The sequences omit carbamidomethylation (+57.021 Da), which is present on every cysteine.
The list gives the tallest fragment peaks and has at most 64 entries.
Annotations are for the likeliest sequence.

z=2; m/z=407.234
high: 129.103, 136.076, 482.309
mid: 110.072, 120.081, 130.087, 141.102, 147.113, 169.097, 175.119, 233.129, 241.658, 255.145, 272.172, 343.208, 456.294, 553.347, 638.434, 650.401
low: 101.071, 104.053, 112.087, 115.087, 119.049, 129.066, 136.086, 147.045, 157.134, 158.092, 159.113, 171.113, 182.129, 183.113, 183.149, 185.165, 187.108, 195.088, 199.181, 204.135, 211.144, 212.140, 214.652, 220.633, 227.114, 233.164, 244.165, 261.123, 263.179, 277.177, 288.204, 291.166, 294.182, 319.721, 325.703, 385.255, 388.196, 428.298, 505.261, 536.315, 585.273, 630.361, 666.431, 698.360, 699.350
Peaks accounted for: 175.119: y1 +R, 272.172: y2 +P, 385.255: y3 +L, 482.309: y4 +P, 241.658: y4²⁺, 553.347: y5 +A, 277.177: y5²⁺, 650.401: y6 +P, 325.703: y6²⁺, 261.123: b2 +YP, 158.092: y1-NH3, 255.145: y2-NH3, 536.315: y5-NH3, 233.129: a2, 141.102: int(PA-CO), 169.097: int(PA), 183.149: int(PL-CO), 211.144: int(PL), 112.087: immonium R-NH3, 136.076: immonium Y
Best match: YPAPLPR
Probability correct: 0.99
Monoisotopic mass: 812.4545 Da
Species: Neurospora crassa
Observed mass: 812.453 Da
Stretches of unproven order: none

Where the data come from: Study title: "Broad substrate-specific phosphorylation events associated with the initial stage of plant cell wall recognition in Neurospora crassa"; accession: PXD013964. Derived from Neurospora crassa. Experimental condition: strain: FGSC 2489; genotype: wild type; medium: Vogel's salts, pre-grown on 2% sucrose; treatment: D-galacturonic acid + L-rhamnose; dose: 1 mM each; time: 2 minute. Digestion of the proteins employed trypsin. Note that the instrument was Q Exactive.